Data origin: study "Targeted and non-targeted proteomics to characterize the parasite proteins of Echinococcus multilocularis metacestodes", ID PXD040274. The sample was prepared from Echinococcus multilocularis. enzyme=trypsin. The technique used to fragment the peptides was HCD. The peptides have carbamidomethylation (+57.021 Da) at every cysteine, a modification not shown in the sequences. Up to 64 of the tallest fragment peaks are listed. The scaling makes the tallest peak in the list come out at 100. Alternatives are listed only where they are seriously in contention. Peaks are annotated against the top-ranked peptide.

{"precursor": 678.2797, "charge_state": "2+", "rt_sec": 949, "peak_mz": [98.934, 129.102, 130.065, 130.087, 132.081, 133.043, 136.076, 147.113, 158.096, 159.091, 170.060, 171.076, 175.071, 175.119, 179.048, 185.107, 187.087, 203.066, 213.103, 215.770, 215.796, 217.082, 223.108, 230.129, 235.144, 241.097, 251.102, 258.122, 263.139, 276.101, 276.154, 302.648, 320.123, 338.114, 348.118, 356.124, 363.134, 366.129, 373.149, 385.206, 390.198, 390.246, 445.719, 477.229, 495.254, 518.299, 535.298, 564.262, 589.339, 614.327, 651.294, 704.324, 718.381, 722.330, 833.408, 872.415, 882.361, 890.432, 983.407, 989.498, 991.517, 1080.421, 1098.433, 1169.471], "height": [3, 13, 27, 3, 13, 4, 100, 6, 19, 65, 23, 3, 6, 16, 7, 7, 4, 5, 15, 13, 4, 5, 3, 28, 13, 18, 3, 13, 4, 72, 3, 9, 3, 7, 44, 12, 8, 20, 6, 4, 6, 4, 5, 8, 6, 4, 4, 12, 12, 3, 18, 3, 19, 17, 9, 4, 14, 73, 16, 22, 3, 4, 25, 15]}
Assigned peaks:
| m/z | ion |
|---|---|
| 147.11 | y1 +K |
| 276.15 | y2 +E |
| 390.20 | y3 +N |
| 477.23 | y4 +S |
| 564.26 | y5 +S |
| 651.29 | y6 +S |
| 722.33 | y7 +A |
| 882.36 | y8 +C |
| 983.41 | y9 +T |
| 1098.43 | y10 +D |
| 1169.47 | y11 +A |
| 258.12 | b2 +WA |
| 373.15 | b3 +D |
| 129.10 | y1-H2O |
| 130.09 | y1-NH3 |
| 704.32 | y7-H2O |
| 230.13 | a2 |
| 133.04 | immonium C(cam) |
| 159.09 | immonium W |
Peptide call: WADTCASSSNEK
Conf.: 0.99
Mods: only the fixed ones; Theoretical neutral mass: 1354.5459 Da; Precursor error: -0.8 ppm; Source protein: Expressed conserved protein (EmuJ_000858600, A0A068YFK9); Position in protein: 154-165; Observed mass: 1354.545 Da